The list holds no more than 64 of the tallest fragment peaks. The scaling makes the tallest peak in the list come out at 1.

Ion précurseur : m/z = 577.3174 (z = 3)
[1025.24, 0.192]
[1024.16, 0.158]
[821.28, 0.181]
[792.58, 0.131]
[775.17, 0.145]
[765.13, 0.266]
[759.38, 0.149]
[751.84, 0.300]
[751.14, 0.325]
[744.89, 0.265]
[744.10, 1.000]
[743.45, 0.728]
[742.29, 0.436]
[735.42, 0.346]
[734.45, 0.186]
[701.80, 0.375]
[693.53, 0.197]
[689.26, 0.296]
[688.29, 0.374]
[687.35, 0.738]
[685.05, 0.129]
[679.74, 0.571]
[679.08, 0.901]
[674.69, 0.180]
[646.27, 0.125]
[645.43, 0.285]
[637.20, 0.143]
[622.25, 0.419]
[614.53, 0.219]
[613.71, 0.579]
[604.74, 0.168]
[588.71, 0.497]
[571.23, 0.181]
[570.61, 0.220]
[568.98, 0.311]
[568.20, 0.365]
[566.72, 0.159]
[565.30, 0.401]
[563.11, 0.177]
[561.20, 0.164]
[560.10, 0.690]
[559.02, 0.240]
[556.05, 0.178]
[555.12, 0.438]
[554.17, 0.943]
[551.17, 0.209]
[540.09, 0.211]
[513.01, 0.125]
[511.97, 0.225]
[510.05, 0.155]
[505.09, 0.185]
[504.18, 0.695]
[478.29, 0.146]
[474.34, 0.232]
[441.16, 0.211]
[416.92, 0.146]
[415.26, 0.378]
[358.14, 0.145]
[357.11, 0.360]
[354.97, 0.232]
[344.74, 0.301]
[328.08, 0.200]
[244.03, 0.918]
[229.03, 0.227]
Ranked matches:
* VEVLLGGDDGSLAFIPK - 99%
PTMs: none | Share of listed intensity explained: 50% | Cleavages seen: 13 of 16 | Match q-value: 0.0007 | Observed mass: 1728.930 Da | Specificity: one end was not made by the enzyme | Order not fixed by the main ion series: V1-E2, G7-D8, L12-A13
Identified fragments: b2 = 229.03 | y2 = 244.03 | b3 = 328.08 | y6^2 = 344.74 | y3 = 357.11 | y8^2 = 416.92 | b4 = 441.16 | y9^2 = 474.34 | b10^2 = 478.29 | y4 = 504.18 | y4+i = 505.09 | b5 = 554.17 | b5+i = 555.12 | y11^2 = 560.10 | parent-18^3 = 571.23 | y12^2 = 588.71 | b13-18^2 = 604.74 | b13^2 = 613.71 | y13^2 = 645.43 | b14^2 = 687.35 | y6 = 688.29 | y14^2 = 701.80 | b15^2 = 744.10 | y15^2 = 751.14 | b16^2 = 792.58

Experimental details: For digestion, trypsin was used. Fragment ions were generated by CID. Fragment m/z values are accurate only to about 0.5.